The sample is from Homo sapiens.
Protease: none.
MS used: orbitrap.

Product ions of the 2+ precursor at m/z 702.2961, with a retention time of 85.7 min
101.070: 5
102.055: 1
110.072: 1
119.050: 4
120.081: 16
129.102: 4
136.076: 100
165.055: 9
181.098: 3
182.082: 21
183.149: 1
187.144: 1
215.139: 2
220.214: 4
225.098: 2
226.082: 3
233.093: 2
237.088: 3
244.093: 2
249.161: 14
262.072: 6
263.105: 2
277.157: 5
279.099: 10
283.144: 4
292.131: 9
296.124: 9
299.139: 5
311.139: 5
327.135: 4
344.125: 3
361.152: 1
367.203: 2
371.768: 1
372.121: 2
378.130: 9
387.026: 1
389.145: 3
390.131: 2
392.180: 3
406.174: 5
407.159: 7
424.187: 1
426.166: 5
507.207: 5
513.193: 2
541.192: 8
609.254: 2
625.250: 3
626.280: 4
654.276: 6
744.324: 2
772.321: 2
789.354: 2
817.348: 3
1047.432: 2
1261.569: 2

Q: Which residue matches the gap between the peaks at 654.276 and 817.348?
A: The residue matching the gap of 163.072 is tyrosine (Y), residue mass 163.063.

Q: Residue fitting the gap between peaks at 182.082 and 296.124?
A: Gap 114.042: asparagine (N), residue mass 114.043.

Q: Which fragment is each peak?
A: 182.082 (y1), 296.124 (y2), 424.187 (y3), 277.157 (b2), 392.180 (b3), 507.207 (b4), 654.276 (b5), 817.348 (b6), 279.099 (y2-NH3), 406.174 (y3-H2O), 407.159 (y3-NH3), 249.161 (a2), 626.280 (a5), 263.105 (int DF), 283.144 (int FY-CO), 292.131 (int YQ), 299.139 (int YY-CO), 311.139 (int FY), 327.135 (int YY), 378.130 (int DDF), 426.166 (int DFY), 541.192 (int DDFY), 101.070 (Q immonium), 120.081 (F immonium), 136.076 (Y immonium)

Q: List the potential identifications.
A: YLDDFYYQNY
How sure: high
Other contenders: none

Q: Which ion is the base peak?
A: The peak at m/z 136.076 is the ion Y immonium, which here means the immonium ion of tyrosine.

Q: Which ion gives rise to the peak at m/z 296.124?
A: m/z 296.124 is y2: the last 2 residues (NY), charge 1+.